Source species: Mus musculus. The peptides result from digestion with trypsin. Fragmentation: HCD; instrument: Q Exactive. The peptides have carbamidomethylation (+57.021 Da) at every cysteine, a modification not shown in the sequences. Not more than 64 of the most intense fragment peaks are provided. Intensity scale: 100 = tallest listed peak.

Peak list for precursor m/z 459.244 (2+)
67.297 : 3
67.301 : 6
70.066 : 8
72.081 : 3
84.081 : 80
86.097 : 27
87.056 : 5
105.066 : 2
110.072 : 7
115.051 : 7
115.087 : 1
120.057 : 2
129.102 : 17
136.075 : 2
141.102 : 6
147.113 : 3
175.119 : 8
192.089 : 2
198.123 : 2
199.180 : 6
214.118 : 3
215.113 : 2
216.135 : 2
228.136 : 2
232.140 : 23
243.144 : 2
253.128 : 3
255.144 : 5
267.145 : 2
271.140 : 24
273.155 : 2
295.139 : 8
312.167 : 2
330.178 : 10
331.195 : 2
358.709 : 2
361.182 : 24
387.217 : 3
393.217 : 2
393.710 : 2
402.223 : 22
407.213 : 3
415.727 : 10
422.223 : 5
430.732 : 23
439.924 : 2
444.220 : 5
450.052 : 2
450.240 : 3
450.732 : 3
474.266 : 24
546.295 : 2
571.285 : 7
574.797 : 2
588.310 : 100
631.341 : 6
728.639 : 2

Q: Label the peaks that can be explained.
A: 588.310 (y5), 86.097 (immonium L/I), 361.182 (y3), 474.266 (y4), 232.140 (y2), 415.727 (y6++), 330.178 (b2), 175.119 (y1), 571.285 (y5-NH3), 87.056 (immonium N), 444.220 (b3), 450.732 (precursor-NH3++), 450.240 (precursor-H2O++), 407.213 (y6-NH3++), 312.167 (b2-H2O), 228.136 (int(NL)), 215.113 (y2-NH3)

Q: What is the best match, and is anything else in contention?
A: SK[GG]NLEGR [99%]

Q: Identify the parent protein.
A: Sorting nexin-4 (Snx4, Q91YJ2), residues 391 to 397; number of other genes with the same peptide: 1.